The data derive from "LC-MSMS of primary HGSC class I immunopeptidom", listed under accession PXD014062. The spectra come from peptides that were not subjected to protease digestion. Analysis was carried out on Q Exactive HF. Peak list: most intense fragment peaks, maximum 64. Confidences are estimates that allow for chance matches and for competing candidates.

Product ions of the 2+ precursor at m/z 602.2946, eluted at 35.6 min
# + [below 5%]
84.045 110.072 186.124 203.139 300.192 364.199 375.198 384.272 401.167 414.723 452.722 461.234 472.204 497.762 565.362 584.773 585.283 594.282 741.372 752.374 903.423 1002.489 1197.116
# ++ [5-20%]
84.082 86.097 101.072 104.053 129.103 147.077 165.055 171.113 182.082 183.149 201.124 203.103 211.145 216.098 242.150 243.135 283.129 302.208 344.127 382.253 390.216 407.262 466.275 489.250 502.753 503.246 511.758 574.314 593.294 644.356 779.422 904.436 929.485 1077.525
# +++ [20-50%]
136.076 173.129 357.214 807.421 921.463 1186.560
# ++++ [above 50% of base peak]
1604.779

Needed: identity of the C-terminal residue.
Tyrosine, Y.

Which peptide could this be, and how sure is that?
RVKEMYNTY (prob. 99%)

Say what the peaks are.
| m/z | ion |
|---|---|
| 182.082 | y1 |
| 283.129 | y2 |
| 384.272 | b3 |
| 644.356 | b5 |
| 807.421 | b6 |
| 921.463 | b7 |
| 461.234 | b7²⁺ |
| 511.758 | b8²⁺ |
| 904.436 | b7-NH3 |
| 452.722 | b7-NH3²⁺ |
| 502.753 | b8-H2O²⁺ |
| 503.246 | b8-NH3²⁺ |
| 779.422 | a6 |
| 593.294 | parent-H2O²⁺ |
| 357.214 | int(VKE) |
| 84.045 | immonium E-H2O |
| 84.082 | immonium K-NH3 |
| 104.053 | immonium M |
| 136.076 | immonium Y |

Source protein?
Protein phosphatase EYA2 (EYA2, O00167), residues 386 to 394.

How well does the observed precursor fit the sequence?
Expected m/z 602.2950; deviation -0.6 ppm.

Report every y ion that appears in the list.
y1 and y2.

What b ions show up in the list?
b3, b5, b6, b7 and b8.